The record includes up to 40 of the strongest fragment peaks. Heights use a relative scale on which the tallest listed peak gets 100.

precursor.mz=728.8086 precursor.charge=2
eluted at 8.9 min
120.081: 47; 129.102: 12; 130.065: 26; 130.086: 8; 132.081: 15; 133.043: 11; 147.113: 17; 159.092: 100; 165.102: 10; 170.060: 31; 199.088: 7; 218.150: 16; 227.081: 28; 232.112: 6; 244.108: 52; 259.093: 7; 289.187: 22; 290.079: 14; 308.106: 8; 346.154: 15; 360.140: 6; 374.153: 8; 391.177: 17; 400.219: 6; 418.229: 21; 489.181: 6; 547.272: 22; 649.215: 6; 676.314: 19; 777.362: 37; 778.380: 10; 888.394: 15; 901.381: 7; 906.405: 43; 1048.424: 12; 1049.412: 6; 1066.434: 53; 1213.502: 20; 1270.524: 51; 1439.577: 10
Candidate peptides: {"WGFC[Carbamidomethyl]ETEEEAAK": "confident"}
Precursor error: +3.4 ppm | Bond coverage: 11 of 11 | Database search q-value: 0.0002
Peak annotations:
120.081	imm(F)
129.102	y1-H2O
130.086	y1-NH3
133.043	imm(C(cam))
147.113	y1
159.092	imm(W)
218.150	y2
244.108	b2
259.093	internal-EE
289.187	y3
290.079	internal-C[Carbamidomethyl]E
308.106	internal-FC[Carbamidomethyl]
360.140	internal-ETE
391.177	b3
400.219	y4-H2O
418.229	y4
489.181	internal-ETEE
547.272	y5
676.314	y6
777.362	y7
888.394	y8-H2O
906.405	y8
1048.424	y9-H2O
1049.412	y9-NH3
1066.434	y9
1213.502	y10
1270.524	y11

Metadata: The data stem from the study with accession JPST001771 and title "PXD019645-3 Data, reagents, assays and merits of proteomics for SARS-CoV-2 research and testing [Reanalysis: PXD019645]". Experimental condition: material: cells. Digestion enzyme: trypsin. MS used: Orbitrap Fusion Lumos.